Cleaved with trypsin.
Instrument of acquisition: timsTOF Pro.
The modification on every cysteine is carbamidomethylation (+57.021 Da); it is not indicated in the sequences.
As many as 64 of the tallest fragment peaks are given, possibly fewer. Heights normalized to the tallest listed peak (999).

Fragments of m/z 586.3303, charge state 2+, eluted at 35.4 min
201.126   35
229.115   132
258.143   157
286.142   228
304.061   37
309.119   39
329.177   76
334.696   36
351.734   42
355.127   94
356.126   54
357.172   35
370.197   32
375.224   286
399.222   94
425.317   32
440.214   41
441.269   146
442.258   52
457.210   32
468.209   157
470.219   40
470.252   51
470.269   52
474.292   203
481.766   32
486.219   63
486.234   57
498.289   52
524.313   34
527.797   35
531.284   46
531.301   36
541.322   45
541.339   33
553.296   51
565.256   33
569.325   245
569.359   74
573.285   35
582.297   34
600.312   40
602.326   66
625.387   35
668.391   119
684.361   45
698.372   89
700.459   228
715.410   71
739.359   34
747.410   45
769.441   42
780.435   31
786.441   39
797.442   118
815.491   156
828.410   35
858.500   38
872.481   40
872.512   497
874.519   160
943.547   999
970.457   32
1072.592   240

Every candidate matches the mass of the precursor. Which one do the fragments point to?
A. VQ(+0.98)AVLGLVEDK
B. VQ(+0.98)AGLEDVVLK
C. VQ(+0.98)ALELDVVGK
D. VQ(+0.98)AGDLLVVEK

The peptide is VQ(+0.98)AGDLLVVEK (D). Ion types: b and y; matched: 6 for A, 7 for B, 4 for C and 11 for D.

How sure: 99%
Ions assigned: 201.126 = a2 | 229.115 = b2 | 258.143 = y2-H2O | 286.142 = internal-GDL | 357.172 = b4 | 375.224 = y3 | 399.222 = internal-GDLL | 441.269 = internal-DLLV | 474.292 = y4 | 527.797 = y10-H2O 2+ | 569.359 = y5-H2O | 698.372 = b7 | 700.459 = y6 | 769.441 = a8 | 797.442 = b8 | 815.491 = y7 | 872.512 = y8 | 943.547 = y9 | 1072.592 = y10